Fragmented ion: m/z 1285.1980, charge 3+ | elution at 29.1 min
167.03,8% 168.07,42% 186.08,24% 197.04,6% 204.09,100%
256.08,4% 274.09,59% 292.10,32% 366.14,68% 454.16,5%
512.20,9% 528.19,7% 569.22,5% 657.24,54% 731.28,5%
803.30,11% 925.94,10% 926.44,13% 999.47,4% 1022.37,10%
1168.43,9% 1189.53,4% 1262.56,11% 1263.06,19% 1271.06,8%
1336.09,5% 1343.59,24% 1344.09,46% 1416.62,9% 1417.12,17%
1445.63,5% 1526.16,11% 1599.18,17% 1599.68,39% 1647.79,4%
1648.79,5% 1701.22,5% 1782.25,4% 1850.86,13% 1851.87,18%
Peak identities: none
What it could be: not identified

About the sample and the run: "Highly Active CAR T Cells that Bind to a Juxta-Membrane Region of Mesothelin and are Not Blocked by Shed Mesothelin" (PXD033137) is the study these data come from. Sampled organism(s): Homo sapiens. Recorded for this sample: extract: anti-MSLN affinity-purified shed MSLN, trypsin digest; fraction: fraction 5. Enzymatic digestion was performed using trypsin. Source instrument: Orbitrap Fusion.